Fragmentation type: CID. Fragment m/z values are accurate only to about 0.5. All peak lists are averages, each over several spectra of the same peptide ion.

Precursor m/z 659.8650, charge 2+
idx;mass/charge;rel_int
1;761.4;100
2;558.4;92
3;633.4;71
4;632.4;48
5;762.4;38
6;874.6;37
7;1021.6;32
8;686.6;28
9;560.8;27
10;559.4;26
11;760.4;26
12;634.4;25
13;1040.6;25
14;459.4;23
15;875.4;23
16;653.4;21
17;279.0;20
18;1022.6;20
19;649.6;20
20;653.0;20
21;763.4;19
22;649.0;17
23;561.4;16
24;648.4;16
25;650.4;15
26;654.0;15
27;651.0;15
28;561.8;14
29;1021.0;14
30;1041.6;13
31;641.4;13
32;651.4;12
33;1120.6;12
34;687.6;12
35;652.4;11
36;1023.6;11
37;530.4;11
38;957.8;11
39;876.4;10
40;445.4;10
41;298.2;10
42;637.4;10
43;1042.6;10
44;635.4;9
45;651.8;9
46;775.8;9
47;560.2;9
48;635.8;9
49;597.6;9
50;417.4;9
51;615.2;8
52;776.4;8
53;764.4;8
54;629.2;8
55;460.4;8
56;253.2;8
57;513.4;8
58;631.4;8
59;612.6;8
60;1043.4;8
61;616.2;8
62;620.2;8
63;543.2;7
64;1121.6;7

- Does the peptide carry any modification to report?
  Yes, it bears carbamidomethylation on C9.

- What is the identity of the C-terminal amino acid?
  Tyrosine (Y).

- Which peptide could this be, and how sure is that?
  {"VVVFLKPPC(cam)PY": "99%"}

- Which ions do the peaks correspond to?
  y2: 279.0
y5: 633.4
y6: 761.4
y7: 874.6
y8: 1021.6
y9: 1120.6
b3: 298.2
b4: 445.4
b5: 558.4
b6: 686.6
b9: 1040.6
a4: 417.4
prec-H2O(2+): 651.0
b5+i: 559.4
y5+i: 634.4
b6+i: 687.6
y6+i: 762.4
y7+i: 875.4
b9+i: 1041.6
y9+i: 1121.6

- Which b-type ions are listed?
  b3, b4, b5, b6 and b9.

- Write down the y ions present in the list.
  y2, y5, y6, y7, y8 and y9.

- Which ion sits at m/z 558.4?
  m/z 558.4 corresponds to b5, i.e. the first 5 residues (VVVFL), charge 1+.